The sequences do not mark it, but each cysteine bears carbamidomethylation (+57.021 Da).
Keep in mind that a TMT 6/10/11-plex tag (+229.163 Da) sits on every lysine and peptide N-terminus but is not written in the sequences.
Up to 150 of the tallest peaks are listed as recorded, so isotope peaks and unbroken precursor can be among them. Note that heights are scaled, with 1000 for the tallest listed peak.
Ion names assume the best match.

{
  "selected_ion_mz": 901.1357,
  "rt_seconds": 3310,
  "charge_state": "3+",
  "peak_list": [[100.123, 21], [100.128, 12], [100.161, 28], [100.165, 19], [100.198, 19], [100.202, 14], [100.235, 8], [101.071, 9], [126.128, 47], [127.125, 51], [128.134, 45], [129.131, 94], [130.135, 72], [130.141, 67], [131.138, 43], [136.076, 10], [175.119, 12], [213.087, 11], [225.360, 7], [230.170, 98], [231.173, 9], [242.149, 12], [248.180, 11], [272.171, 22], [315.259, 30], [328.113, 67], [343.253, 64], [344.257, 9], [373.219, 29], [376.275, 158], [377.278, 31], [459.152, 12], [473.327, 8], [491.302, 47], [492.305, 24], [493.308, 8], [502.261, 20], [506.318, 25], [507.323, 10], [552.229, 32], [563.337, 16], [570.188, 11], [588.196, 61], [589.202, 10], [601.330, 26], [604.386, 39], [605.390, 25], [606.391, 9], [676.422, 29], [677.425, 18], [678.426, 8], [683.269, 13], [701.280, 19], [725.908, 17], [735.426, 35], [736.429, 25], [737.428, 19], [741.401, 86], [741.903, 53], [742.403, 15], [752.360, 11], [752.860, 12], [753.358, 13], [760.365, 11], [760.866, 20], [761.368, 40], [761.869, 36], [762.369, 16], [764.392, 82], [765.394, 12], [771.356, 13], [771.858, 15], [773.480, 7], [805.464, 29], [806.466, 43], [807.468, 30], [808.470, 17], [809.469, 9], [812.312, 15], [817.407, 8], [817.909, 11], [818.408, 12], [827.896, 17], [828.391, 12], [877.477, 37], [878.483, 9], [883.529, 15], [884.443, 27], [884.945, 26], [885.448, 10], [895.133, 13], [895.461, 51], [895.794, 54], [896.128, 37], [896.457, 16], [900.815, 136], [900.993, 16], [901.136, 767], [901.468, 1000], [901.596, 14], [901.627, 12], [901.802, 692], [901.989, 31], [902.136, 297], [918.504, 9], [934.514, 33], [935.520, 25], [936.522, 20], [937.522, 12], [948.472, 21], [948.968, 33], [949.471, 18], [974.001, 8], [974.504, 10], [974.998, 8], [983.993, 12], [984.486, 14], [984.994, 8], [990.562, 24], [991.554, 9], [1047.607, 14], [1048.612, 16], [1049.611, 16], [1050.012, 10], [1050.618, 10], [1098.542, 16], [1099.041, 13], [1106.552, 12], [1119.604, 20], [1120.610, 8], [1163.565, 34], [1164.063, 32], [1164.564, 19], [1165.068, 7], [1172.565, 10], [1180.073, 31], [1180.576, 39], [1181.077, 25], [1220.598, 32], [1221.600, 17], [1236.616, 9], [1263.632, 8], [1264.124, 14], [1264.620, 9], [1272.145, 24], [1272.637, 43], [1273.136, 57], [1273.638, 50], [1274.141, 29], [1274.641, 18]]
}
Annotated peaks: -
Match: unassigned

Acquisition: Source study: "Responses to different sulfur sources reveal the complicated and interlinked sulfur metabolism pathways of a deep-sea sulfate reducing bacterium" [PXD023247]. Taxonomy: Oceanidesulfovibrio marinus. Recorded for this sample: run type: fraction series; strain: CS1; material: cells. The protease here was trypsin. Which instrument and fragmentation? Q Exactive Plus and HCD.